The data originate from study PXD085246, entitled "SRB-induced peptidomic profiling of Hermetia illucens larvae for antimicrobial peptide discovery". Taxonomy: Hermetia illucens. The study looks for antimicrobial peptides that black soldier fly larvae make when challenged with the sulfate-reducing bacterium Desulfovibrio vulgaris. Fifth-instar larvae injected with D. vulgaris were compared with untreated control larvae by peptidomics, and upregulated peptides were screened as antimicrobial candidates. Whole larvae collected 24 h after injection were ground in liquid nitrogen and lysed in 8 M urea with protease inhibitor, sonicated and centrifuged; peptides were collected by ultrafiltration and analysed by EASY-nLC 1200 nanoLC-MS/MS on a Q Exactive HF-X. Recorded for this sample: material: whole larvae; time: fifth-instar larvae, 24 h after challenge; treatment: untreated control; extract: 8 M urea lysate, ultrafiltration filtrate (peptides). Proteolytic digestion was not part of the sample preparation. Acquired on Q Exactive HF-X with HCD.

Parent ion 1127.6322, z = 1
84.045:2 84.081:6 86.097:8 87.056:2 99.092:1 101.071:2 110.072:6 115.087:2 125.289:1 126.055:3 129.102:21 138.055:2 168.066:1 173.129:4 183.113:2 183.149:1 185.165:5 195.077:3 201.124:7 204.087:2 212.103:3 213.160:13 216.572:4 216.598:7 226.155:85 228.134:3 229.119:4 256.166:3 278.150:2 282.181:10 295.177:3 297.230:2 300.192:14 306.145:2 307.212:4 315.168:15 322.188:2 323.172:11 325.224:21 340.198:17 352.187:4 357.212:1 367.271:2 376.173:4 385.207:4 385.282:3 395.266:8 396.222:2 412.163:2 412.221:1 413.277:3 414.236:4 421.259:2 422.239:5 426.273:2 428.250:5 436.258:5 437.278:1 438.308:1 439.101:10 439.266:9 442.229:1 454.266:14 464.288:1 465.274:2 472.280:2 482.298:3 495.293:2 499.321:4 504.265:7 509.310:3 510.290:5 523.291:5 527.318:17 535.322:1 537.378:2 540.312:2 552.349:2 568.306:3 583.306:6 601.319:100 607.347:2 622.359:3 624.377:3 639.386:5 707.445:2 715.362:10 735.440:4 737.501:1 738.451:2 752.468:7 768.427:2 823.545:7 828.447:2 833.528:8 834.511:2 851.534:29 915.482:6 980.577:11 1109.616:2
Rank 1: IVSLNPKVEE
Certainty: firm
PTMs: none
Theoretical neutral mass: 1126.6234 Da
Mass error: +1.4 ppm
From protein: Uncharacterized protein (HERILL_LOCUS137, A0A7R8YL45)
Residues: 114-123
Order not fixed by the main ion series: I1-V2
What each peak is:
84.045: immonium E-H2O
84.081: immonium K-NH3
86.097: immonium L/I
87.056: immonium N
185.165: a2
213.160: b2
300.192: b3
315.168: internal-SLN
325.224: internal-PKV
340.198: internal-NPK
357.212: internal-KVE
376.173: y3
385.282: a4
412.221: internal-SLNP
413.277: b4
414.236: internal-VSLN
439.266: internal-NPKV
454.266: internal-PKVE
499.321: a5
504.265: y4
509.310: b5-H2O
510.290: b5-NH3
527.318: b5
583.306: y5-H2O
601.319: y5
607.347: b6-NH3
624.377: b6
715.362: y6
735.440: b7-NH3
752.468: b7
823.545: a8
828.447: y7
833.528: b8-H2O
834.511: b8-NH3
851.534: b8
915.482: y8
980.577: b9
1109.616: prec-H2O